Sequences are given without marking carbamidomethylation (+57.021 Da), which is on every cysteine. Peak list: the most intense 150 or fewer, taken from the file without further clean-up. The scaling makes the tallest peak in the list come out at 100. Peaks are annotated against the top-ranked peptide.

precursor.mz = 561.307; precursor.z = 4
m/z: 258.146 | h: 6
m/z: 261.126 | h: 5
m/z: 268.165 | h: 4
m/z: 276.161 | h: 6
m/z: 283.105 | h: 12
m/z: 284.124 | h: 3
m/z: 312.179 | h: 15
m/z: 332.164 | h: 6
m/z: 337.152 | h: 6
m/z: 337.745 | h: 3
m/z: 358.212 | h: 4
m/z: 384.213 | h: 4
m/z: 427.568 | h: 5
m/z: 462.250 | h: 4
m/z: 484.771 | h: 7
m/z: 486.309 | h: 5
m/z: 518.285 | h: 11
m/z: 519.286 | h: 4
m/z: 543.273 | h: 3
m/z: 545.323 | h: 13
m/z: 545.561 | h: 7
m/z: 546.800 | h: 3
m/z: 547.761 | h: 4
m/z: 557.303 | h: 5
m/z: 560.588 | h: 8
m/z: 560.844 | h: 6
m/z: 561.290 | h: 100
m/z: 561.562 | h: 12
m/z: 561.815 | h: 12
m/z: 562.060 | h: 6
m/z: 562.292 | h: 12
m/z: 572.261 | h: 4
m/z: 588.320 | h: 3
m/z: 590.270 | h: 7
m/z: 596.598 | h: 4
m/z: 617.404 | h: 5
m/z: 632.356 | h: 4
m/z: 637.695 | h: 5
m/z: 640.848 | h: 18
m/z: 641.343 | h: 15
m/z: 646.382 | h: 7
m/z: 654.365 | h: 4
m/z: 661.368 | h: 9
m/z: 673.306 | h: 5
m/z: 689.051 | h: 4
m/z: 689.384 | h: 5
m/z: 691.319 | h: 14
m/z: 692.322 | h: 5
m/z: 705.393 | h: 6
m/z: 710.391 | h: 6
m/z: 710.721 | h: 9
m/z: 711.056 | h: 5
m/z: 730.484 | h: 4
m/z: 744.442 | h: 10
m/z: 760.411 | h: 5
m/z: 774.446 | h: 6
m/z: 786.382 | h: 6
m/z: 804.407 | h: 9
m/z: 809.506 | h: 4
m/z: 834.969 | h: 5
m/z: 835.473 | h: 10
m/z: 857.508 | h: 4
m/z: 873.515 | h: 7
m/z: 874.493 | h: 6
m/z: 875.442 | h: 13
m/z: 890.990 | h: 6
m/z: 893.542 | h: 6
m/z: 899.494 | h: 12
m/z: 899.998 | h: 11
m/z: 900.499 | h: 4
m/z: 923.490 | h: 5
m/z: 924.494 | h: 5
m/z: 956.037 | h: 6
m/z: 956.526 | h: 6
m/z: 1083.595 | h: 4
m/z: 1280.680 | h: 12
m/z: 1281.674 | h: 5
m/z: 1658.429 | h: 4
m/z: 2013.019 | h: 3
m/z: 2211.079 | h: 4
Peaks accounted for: 276.16 [y2 +EK]; 518.29 [y4 +LE]; 646.38 [y5 +K]; 760.41 [y6 +N]; 923.49 [y7 +Y]; 462.25 [y7^2]; 1280.68 [y10 +PFI]; 640.85 [y10^2]; 427.57 [y10^3]; 834.97 [y13^2 +LFK]; 899.49 [y14^2 +E]; 956.04 [y15^2 +L]; 637.70 [y15^3]; 661.37 [y16^3 +A]; 710.39 [y17^3 +M(ox)]; 261.13 [b2 +IM(ox)]; 332.16 [b3 +A]; 258.15 [y2-H2O]; 890.99 [y14-NH3^2]; 268.17 [b3-CH4SO]; 358.21 [PFI internal]; 486.31 [LFKP internal]; 519.29 [y4 isotope]; 641.34 [y10^2 isotope]; 710.72 [y17^3 isotope]; 711.06 [y17^3 2nd isotope]; 835.47 [y13^2 isotope]; 900.00 [y14^2 isotope]; 900.50 [y14^2 2nd isotope]; 924.49 [y7 isotope]; 1281.67 [y10 isotope]
Interpretation: IM(ox)ALELFKPFIYNKLEEK
Probability correct: 0.90
PTMs: oxidation on M2
Calculated mass: 2241.2119 Da
Explained intensity: 35%
Backbone bonds with an ion: 11 of 17
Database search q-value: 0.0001
Observed mass: 2241.199 Da
Order taken from the database: L6-K8, P9-I11, L15-E16, E17-K18

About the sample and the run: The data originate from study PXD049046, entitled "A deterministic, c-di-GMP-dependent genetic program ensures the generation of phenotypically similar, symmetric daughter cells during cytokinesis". This sample is of Myxococcus xanthus origin. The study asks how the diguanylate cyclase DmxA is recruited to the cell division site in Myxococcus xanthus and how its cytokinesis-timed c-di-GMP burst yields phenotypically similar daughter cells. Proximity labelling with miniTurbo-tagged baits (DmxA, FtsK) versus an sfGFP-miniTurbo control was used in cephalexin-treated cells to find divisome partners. Sample details: material: cells; treatment: biotin 100 µM and cephalexin 35 µg/ml; time: 4 h; medium: 1% CTT liquid medium; extract: streptavidin enrichment of biotinylated proteins, on-bead tryptic digest. enzyme=trypsin. Run on Orbitrap Exploris 480, fragmented with HCD.